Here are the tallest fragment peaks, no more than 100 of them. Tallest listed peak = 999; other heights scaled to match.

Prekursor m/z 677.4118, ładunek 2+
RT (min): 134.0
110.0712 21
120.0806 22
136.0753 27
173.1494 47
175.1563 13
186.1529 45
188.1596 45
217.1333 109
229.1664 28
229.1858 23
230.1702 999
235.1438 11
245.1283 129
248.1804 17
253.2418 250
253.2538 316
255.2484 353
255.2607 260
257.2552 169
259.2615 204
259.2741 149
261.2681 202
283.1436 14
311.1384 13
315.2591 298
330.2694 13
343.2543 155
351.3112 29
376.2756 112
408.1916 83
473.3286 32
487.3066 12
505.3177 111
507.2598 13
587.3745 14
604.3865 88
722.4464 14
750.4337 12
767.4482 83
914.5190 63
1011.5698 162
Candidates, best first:
  (tmt)-IPFYVEK(tmt) | very high
Molecular formula: C61[13C]8H106N10[15N]2O15
Calculated mass: 1352.8110 Da
Precursor error: -1.4 ppm
Share of listed intensity explained: 48%
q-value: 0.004
From protein: 2-hydroxyacyl-CoA lyase 1 (MGAL_10B080519, A0A8B6GF16)
Organism: Mytilus galloprovincialis
Observed mass: 1352.809 Da
Fragment matches:
* 230.1702 = cleaved tag
* 315.2591 = a1
* 1011.5698 = y6
* 343.2543 = b1
* 376.2756 = y1
* 505.3177 = y2
* 604.3865 = y3
* 767.4482 = y4
* 408.1916 = internal-PFY
* 914.5190 = y5
* 136.0753 = Imm-Y
* 120.0806 = Imm-F
* 722.4464 = a4
* 587.3745 = b3
* 507.2598 = internal-PFYV
* 750.4337 = b4
* 487.3066 = y2-H2O

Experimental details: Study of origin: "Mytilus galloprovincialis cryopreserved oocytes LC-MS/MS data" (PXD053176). The sample originates from Mytilus galloprovincialis. The proteins had been digested by trypsin. Acquisition was done on LTQ Orbitrap Elite.